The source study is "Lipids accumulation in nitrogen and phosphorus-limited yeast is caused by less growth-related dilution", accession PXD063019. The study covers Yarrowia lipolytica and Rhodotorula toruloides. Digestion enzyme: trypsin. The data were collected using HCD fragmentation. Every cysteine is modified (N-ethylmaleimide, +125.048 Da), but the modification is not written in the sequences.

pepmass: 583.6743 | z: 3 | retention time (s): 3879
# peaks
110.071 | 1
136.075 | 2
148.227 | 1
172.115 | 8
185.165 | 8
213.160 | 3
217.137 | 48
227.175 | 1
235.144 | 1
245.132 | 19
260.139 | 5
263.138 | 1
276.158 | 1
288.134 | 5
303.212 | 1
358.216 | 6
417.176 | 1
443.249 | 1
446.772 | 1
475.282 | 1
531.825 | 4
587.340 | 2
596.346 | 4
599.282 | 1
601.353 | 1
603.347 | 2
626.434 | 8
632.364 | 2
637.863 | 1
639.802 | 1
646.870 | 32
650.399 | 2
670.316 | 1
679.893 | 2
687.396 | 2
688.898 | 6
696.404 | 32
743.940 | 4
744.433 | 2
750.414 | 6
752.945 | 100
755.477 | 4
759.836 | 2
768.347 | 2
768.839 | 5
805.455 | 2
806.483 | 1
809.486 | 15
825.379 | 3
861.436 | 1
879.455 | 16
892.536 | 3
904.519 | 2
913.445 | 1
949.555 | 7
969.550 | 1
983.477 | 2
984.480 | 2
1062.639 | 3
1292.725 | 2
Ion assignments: y2 at 303.212 | y5 at 626.434 | y6 at 755.477 | y7 at 892.536 | y7++ at 446.772 | y8 at 949.555 | y8++ at 475.282 | y9 at 1062.639 | y9++ at 531.825 | y10++ at 596.346 | y11 at 1292.725 | y11++ at 646.870 | y12++ at 696.404 | y13++ at 752.945 | y14++ at 809.486 | b2 at 245.132 | b3 at 358.216 | y10-H2O++ at 587.340 | y11-H2O++ at 637.863 | y12-H2O++ at 687.396 | y13-H2O++ at 743.940 | y13-NH3++ at 744.433 | a2 at 217.137 | internal LV-CO at 185.165 | internal LV at 213.160 | internal IL at 227.175 | internal LVTE at 443.249 | immonium H at 110.071
Putative peptide: MILVTELGHEPLLRK
P(correct): 0.99
Chemical formula: C79H137N21O21S
Calculated monoisotopic mass: 1748.0019 Da
Bond coverage: 11 of 14
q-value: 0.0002
Measured neutral mass: 1748.001 Da
Another precursor seems to contribute: TWEFEVVTR/2 at m/z 583.80, with b2 at 288.134 | b3 at 417.176 | y5 at 603.347 | y6 at 750.414 | y7 at 879.455